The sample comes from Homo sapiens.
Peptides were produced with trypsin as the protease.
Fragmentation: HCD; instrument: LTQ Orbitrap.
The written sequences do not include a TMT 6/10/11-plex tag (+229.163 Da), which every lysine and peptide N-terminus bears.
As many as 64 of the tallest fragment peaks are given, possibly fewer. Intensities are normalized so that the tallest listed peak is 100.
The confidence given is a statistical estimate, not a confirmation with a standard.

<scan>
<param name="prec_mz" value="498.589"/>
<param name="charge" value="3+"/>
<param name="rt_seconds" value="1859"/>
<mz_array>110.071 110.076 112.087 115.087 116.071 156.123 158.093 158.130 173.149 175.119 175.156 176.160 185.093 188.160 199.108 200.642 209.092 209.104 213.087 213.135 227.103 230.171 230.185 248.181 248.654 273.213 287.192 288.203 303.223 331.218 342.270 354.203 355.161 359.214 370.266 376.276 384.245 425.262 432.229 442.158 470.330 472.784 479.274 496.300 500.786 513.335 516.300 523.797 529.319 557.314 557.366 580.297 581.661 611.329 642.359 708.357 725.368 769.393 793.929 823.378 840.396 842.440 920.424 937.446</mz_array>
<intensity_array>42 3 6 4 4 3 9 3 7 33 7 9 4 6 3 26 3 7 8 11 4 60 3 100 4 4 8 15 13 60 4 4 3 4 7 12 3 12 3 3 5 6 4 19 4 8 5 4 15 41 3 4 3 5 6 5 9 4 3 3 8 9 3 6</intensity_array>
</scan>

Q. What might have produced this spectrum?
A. TPEPDNDAHLR [almost certain, 99%]

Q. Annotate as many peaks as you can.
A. 110.07 imm H | 112.09 imm R-17 | 158.09 y1-17 | 175.12 y1 | 185.09 int. PD-28 | 199.11 int. PE-28 | 209.09 int. PE-18 | 209.10 int. AH | 213.09 int. PD | 213.14 y3(2+) | 227.10 int. PE | 230.17 tag ion | 248.65 y4(2+) | 288.20 y2 | 303.22 a1 | 331.22 b1 | 425.26 y3 | 442.16 int. PDND | 479.27 y4-17 | 496.30 y4 | 529.32 a3 | 557.31 b3 | 611.33 y5 | 725.37 y6 | 769.39 b5 | 840.40 y7 | 920.42 y8-17 | 937.45 y8

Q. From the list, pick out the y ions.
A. y1, y2, y3, y4, y5, y6, y7 and y8.